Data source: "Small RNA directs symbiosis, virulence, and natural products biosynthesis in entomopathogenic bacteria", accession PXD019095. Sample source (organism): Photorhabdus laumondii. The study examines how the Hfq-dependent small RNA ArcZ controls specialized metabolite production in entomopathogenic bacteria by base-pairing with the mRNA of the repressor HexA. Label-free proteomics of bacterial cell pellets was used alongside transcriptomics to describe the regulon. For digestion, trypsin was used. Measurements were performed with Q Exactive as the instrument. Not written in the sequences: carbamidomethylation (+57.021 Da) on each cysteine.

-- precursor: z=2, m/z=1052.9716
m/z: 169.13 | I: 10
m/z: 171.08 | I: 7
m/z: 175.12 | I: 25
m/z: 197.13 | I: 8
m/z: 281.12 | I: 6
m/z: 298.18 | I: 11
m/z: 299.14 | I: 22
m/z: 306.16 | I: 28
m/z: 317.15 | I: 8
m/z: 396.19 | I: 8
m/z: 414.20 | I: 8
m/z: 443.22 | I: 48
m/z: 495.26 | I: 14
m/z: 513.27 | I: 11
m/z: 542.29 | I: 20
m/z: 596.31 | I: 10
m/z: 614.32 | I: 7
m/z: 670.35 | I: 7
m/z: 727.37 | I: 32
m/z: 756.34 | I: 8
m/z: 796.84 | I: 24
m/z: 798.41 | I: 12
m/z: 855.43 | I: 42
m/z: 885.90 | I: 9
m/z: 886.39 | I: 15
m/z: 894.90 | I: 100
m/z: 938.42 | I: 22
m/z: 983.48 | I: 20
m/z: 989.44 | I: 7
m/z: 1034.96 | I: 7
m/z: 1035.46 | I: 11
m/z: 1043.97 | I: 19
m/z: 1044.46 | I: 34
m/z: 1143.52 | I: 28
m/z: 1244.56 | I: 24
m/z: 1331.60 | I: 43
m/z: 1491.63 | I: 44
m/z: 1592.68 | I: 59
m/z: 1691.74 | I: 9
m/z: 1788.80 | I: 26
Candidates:
  AGTSPVTCSTCQGAGQVHMR: 0.99
Formula: C82H137N29O30S3
Calculated mass: 2103.9248 Da
Intensity explained: 95%
Matched peaks: PV-CO internal 169.13, y1 175.12, PV internal 197.13, PVT internal 298.18, b4-H2O 299.14, y2 306.16, b4 317.15, b5-H2O 396.19, b5 414.20, y3 443.22, b6-H2O 495.26, b6 513.27, y4 542.29, b7-H2O 596.31, b7 614.32, y5 670.35, y6 727.37, b8-H2O 756.34, y14++ 796.84, y7 798.41, y8 855.43, y16-H2O++ 885.90, y16-NH3++ 886.39, y16++ 894.90, y17++ 938.42, y9 983.48, precursor-H2O++ 1043.97, precursor-NH3++ 1044.46, y10 1143.52, y11 1244.56, y12 1331.60, y13 1491.63, y14 1592.68, y15 1691.74, y16 1788.80